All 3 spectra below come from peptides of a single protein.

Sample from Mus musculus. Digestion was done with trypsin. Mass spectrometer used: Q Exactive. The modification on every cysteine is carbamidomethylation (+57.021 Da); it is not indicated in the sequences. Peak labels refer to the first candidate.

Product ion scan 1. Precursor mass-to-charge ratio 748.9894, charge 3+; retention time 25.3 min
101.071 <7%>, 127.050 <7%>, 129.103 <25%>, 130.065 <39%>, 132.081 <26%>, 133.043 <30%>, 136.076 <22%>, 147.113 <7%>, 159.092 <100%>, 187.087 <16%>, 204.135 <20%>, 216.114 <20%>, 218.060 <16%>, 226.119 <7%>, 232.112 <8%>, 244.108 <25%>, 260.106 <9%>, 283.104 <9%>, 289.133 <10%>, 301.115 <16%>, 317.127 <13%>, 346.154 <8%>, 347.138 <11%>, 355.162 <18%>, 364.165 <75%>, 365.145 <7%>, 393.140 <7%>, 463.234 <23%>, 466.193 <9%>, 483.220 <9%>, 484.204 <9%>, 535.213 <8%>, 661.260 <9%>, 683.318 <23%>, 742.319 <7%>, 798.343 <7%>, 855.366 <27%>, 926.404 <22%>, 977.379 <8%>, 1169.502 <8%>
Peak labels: 147.113 -> y1 | 204.135 -> y2 | 364.165 -> y3 | 463.234 -> y4 | 683.318 -> y6 | 798.343 -> y7 | 855.366 -> y8 | 926.404 -> y9 | 1169.502 -> y11 | 301.115 -> b3 | 661.260 -> b6 | 977.379 -> b9 | 129.103 -> y1-18 | 346.154 -> y3-18 | 347.138 -> y3-17 | 283.104 -> b3-18 | 483.220 -> b5-18 | 484.204 -> b5-17 | 742.319 -> b7-18 | 101.071 -> a1 | 216.114 -> int(GW-28) | 218.060 -> int(CG) | 232.112 -> int(CV-28) | 244.108 -> int(GW) | 260.106 -> int(CV) | 317.127 -> int(VCG) | 393.140 -> int(GDGY) | 133.043 -> immonium C(cam) | 136.076 -> immonium Y | 159.092 -> immonium W
Proposed sequence: QGDVTCVCGVGWAGDGYVCGK 99%

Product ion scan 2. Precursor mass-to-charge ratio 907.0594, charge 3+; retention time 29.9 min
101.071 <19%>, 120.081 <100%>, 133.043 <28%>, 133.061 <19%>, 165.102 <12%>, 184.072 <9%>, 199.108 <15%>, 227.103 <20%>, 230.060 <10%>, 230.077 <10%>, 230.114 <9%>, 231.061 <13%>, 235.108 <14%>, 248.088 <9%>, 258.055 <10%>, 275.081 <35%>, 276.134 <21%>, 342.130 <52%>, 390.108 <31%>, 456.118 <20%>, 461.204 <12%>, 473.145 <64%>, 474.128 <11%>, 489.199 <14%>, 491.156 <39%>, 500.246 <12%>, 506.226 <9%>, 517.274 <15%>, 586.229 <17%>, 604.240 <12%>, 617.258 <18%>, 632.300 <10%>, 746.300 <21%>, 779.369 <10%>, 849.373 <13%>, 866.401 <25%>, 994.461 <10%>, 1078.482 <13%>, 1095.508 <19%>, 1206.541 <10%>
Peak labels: 133.061 -> y1 | 248.088 -> y2 | 517.274 -> y4 | 632.300 -> y5 | 779.369 -> y6 | 866.401 -> y7 | 994.461 -> y8 | 1095.508 -> y9 | 275.081 -> b2 | 390.108 -> b3 | 491.156 -> b4 | 604.240 -> b5 | 230.077 -> y2-18 | 231.061 -> y2-17 | 500.246 -> y4-17 | 849.373 -> y7-17 | 1078.482 -> y9-17 | 1206.541 -> y10-17 | 258.055 -> b2-17 | 473.145 -> b4-18 | 474.128 -> b4-17 | 586.229 -> b5-18 | 133.043 -> a1 | 199.108 -> int(PE-28) | 227.103 -> int(PE) | 230.114 -> int(QT) | 235.108 -> int(SF) | 276.134 -> int(FQ) | 342.130 -> int(PED) | 489.199 -> int(PEDF) | 506.226 -> int(EFQT) | 617.258 -> int(PEDFQ) | 746.300 -> int(PEDFQE) | 101.071 -> immonium Q | 120.081 -> immonium F
Proposed sequence: CNDTIPEDFQEFQTQSFDRLDN 99%

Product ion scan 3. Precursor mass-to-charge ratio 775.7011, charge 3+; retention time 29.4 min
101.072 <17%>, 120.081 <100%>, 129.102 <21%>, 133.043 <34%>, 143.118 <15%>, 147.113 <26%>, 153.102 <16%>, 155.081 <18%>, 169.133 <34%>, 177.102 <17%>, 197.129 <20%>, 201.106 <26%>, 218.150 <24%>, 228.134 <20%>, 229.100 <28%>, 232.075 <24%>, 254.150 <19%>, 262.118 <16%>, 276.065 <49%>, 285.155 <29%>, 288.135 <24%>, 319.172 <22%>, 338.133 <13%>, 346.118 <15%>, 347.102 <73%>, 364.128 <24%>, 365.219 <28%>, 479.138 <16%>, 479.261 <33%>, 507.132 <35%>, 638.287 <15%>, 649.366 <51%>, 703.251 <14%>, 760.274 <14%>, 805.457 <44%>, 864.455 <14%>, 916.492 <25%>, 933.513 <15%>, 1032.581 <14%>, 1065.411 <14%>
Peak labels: 147.113 -> y1 | 218.150 -> y2 | 365.219 -> y3 | 479.261 -> y4 | 649.366 -> y6 | 805.457 -> y8 | 933.513 -> y9 | 1032.581 -> y10 | 276.065 -> b2 | 347.102 -> b3 | 507.132 -> b4 | 703.251 -> b6 | 760.274 -> b7 | 1065.411 -> b10 | 129.102 -> y1-18 | 916.492 -> y9-17 | 133.043 -> a1 | 479.138 -> a4 | 155.081 -> int(GP) | 169.133 -> int(PV-28) | 197.129 -> int(PV) | 201.106 -> int(PM-28) | 228.134 -> int(VQ) | 229.100 -> int(PM) | 254.150 -> int(PVG) | 262.118 -> int(NF) | 285.155 -> int(VQG) | 101.072 -> immonium Q | 120.081 -> immonium F
Proposed sequence: CDACPVGFTGPMVQGVGINFAK 99%
Probably mixed in: ACNLEVILGFDGSR (2+), giving 232.075 -> b2 | 319.172 -> y3 | 346.118 -> b3 | 638.287 -> y6 | 864.455 -> y8

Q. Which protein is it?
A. Thrombospondin-4 (Thbs4, Q9Z1T2).

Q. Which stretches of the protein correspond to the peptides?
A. CDACPVGFTGPMVQGVGINFAK (352-373), QGDVTCVCGVGWAGDGYVCGK (445-465), CNDTIPEDFQEFQTQSFDRLDN (942-963).

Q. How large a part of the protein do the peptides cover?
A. The protein has 963 residues and they cover 65 of them (7%).